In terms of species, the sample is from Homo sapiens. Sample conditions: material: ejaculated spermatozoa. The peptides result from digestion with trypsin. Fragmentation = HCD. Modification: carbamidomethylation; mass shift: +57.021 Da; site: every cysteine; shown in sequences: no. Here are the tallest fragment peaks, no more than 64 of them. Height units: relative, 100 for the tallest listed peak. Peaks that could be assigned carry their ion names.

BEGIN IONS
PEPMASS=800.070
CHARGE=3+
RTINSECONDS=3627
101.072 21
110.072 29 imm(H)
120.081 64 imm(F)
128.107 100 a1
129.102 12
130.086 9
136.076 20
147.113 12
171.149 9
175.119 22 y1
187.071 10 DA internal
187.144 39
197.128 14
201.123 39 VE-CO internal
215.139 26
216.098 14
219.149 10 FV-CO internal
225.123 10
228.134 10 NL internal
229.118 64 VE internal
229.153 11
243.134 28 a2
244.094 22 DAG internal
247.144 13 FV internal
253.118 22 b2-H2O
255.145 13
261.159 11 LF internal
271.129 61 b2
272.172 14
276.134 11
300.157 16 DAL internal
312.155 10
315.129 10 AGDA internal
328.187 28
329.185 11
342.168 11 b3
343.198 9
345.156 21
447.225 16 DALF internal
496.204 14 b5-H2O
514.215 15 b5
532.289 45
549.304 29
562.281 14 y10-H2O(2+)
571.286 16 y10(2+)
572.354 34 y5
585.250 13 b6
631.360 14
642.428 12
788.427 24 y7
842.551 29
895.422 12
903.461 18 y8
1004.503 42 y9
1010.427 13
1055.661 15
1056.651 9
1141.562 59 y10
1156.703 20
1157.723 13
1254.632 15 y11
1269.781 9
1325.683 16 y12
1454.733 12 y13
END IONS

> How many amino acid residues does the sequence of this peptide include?
22 residues long.

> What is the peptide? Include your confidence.
[Acetyl]-LDAGDALFVEAIHTDTDNLGIR
Probability correct: 0.99

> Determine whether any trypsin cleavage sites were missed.
Missed cleavages: none.

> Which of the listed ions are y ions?
y1, y5, y7, y8, y9, y10, y11, y12 and y13.